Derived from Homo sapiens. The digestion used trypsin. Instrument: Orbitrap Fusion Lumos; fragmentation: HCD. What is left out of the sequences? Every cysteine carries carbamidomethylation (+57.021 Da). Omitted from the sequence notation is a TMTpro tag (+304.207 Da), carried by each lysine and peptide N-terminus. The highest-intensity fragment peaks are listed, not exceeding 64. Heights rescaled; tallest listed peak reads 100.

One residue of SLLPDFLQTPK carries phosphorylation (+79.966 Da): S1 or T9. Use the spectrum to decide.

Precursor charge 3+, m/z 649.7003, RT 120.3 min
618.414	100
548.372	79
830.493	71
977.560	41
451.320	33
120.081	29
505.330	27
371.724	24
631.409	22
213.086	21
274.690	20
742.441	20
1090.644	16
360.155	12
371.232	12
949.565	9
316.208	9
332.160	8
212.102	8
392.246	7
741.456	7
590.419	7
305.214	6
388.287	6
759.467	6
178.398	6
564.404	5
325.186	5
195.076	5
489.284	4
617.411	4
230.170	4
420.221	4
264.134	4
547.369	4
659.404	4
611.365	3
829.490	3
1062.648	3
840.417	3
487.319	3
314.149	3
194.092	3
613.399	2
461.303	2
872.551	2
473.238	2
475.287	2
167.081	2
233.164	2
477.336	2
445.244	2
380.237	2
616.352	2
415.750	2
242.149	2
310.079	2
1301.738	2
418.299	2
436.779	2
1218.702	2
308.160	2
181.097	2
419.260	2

Position of the modification: T9. Written out: SLLPDFLQT[Phospho]PK. The ions b3 at 618.414, b5 at 830.493 and b6 at 977.560 fit T9 and not S1.

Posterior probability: 0.99
Annotated peaks: b3 at 618.414, y2 at 548.372, b5 at 830.493, b6 at 977.560, y1 at 451.320, imm F at 120.081, b2 at 505.330, y3-H3PO4 at 631.409, int. PD at 213.086, y2++ at 274.690, b7 at 1090.644, int. PDF at 360.155, a6 at 949.565, y3-H3PO4++ at 316.208, b1 at 392.246, a3 at 590.419, cleaved tag at 305.214, y4-H3PO4 at 759.467, y4-H2O++ at 420.221, a7 at 1062.648, y4-NH3 at 840.417, b2-H2O at 487.319, y5-H3PO4 at 872.551, int. LPDF at 473.238, a2 at 477.336, y4-H3PO4++ at 380.237, y8-H3PO4++ at 616.352, int. LQ at 242.149, int. QT[Phospho] at 310.079, b9-H3PO4 at 1301.738, y5-H3PO4++ at 436.779, b8 at 1218.702